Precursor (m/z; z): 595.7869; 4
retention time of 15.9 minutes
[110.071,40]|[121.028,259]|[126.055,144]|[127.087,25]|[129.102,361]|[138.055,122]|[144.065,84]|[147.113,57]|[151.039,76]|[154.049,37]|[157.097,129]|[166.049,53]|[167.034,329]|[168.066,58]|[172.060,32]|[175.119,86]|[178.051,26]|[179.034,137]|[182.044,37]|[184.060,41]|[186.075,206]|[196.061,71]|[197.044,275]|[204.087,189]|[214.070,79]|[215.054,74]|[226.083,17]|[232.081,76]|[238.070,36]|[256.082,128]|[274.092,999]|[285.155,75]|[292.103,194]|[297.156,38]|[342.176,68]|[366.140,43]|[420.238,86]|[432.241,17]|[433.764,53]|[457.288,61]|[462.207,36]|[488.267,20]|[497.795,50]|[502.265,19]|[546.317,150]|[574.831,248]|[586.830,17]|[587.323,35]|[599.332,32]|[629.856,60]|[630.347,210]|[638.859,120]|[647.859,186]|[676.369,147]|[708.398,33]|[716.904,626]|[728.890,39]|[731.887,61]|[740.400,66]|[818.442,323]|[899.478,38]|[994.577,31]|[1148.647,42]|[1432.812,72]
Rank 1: GVQGPPGPT(O-HexNAc1Hex1NeuAc2)GKPGKR - 90%
Formula: C98H162N24O44; Precursor mass error: +0.3 ppm; Protein's organism: Homo sapiens; Neutral mass: 2379.118 Da; Order not shown by the fragments: G1-V2, P6-K11, P12-K14
Assignments: [(129.102, "a2"), (138.055, "ox HexNAc fragment"), (144.065, "ox HexNAc fragment"), (157.097, "b2"), (168.066, "ox HexNAc-2H2O"), (175.119, "y1"), (186.075, "ox HexNAc-H2O"), (204.087, "ox HexNAc"), (274.092, "ox NeuAc-H2O"), (285.155, "b3"), (292.103, "ox NeuAc"), (342.176, "b4"), (366.140, "ox HexHexNAc"), (420.238, "b14+++"), (457.288, "y4"), (497.795, "y10++"), (546.317, "y11++"), (574.831, "y12++"), (630.347, "y13-NH3++"), (638.859, "y13++"), (716.904, "Y0++"), (818.442, "Y1++"), (994.577, "y10"), (1148.647, "y12"), (1432.812, "Y0")]

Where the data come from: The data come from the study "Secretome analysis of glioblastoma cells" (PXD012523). Source organism: Homo sapiens. Sample details: strain: LN308 glioblastoma cell line; material: conditioned medium (secretome); medium: serum-free DMEM; extract: ethanol-precipitated proteins, tryptic digest. Proteolysis was carried out with trypsin. For these measurements the instrument was Q Exactive and fragmentation was done by HCD.